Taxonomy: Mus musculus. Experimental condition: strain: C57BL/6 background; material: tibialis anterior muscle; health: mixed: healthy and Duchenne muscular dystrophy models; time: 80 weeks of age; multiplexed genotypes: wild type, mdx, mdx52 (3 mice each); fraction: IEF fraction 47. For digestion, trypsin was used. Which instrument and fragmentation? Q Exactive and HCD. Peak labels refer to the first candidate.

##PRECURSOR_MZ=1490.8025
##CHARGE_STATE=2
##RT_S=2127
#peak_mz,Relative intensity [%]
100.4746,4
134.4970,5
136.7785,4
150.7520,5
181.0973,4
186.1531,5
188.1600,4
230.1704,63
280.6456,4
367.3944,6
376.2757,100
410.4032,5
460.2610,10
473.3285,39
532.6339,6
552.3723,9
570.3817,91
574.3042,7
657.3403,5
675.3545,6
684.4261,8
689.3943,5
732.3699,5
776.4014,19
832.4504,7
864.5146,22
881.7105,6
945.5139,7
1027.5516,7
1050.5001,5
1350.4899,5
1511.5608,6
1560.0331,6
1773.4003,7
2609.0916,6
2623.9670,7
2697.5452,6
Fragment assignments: y1 +K[+229.1629] (376.2757), y2 +P (473.3285), y3 +P (570.3817), y4 +N (684.4261), b2 +[+229.1629]-TE (460.2610), b4 +GG (574.3042), b5 +T (675.3545), b6 +T (776.4014), b14²⁺ (945.5139), y3-H2O (552.3723), y6-CH4SO (864.5146), b5-H2O (657.3403), intact tag (230.1704)
Match: [+229.1629]-TEGGTTVTVK[+229.1629]DDQVYPM[+15.9949]NPPK[+229.1629] (confidence 90%)
Modified residues: a TMT 6/10/11-plex tag on the N-terminus, a TMT 6/10/11-plex tag on K10, oxidation on M17 and a TMT 6/10/11-plex tag on K21; Formula: C122[13C]12H217N28[15N]3O42S; Error: +2.4 ppm; Explained intensity: 75%; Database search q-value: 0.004; Species: Mus musculus